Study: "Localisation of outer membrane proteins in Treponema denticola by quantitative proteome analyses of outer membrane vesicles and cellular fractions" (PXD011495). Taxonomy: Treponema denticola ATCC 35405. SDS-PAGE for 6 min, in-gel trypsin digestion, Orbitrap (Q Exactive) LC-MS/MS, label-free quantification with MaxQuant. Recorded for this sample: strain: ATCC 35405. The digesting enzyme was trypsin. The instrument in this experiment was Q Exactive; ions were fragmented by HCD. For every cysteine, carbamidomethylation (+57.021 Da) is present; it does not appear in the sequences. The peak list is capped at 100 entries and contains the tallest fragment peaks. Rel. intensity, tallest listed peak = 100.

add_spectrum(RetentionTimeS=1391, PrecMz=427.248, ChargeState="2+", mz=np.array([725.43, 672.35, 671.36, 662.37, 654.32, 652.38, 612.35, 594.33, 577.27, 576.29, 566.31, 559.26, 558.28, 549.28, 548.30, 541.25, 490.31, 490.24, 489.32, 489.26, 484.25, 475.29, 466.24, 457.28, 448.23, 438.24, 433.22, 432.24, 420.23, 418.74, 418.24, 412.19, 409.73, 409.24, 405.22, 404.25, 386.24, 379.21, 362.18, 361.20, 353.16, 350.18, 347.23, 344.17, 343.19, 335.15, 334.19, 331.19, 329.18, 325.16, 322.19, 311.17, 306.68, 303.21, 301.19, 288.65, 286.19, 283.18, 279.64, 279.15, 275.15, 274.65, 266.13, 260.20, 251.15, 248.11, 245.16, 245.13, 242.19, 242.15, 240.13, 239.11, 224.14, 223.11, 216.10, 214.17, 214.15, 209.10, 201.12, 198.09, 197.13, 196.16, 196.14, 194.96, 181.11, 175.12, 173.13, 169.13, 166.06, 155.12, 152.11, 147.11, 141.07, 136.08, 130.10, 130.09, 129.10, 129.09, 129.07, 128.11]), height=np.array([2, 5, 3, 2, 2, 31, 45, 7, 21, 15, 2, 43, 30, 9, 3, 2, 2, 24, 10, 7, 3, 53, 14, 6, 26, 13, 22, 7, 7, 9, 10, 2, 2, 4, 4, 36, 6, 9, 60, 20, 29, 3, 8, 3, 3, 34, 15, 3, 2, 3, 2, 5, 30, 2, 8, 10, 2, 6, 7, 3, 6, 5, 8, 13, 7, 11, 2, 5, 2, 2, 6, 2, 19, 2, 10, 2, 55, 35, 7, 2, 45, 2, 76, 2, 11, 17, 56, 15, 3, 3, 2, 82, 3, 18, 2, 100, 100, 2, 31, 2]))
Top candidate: QIHAGSIK
Reliability: almost certain, 99%
Modified residues: none
Molecular formula: C37H64N12O11
Calculated monoisotopic mass: 852.4818 Da
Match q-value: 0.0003
Protein: L-methionine gamma-lyase (megL, Q73KL7)
Residues: 15-22
Species: Treponema denticola
Observed mass: 852.481 Da
Residues whose order the peaks leave open: none
Assignments:
129.07,internal AG
129.10,y1-H2O
130.09,y1-NH3
147.11,y1
173.13,internal SI-CO
181.11,internal HA-CO
198.09,internal AGS-H2O
201.12,internal SI
209.10,internal HA
214.15,a2
216.10,internal AGS
224.14,b2-H2O
242.15,b2
242.19,y2-H2O
245.13,b5-H2O++
251.15,internal IH
260.20,y2
266.13,internal HAG
288.65,b6-H2O++
306.68,y6++
322.19,internal IHA
329.18,internal AGSI
347.23,y3
353.16,internal HAGS
361.20,b3-H2O
362.18,b3-NH3
379.21,b3
386.24,y4-H2O
404.25,y4
418.24,precursor-H2O++
418.74,precursor-NH3++
432.24,b4-H2O
433.22,b4-NH3
457.28,y5-H2O
475.29,y5
489.26,b5-H2O
490.24,b5-NH3
576.29,b6-H2O
577.27,b6-NH3
594.33,y6-H2O
612.35,y6
725.43,y7